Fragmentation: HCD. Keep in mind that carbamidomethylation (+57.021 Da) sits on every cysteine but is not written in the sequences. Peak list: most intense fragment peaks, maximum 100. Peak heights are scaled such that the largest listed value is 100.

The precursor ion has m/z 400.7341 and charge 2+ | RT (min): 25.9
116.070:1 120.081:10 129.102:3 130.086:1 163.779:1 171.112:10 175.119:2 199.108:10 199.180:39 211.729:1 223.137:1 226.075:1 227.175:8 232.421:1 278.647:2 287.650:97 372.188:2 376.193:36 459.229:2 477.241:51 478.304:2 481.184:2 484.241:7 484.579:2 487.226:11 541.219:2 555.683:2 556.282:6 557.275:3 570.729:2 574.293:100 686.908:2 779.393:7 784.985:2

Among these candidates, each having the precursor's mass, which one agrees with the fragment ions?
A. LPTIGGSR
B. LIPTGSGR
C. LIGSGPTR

Best fit: B
Matched b and y ions: 2 for A, 6 for B and 4 for C.

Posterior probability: 0.98
Ions assigned: {"175.12": "y1", "376.19": "y4", "477.24": "y5", "574.29": "y6", "287.65": "y6(2+)", "227.18": "b2", "459.23": "y5-18", "556.28": "y6-18", "278.65": "y6-18(2+)", "199.18": "a2", "171.11": "int PT-28", "199.11": "int PT"}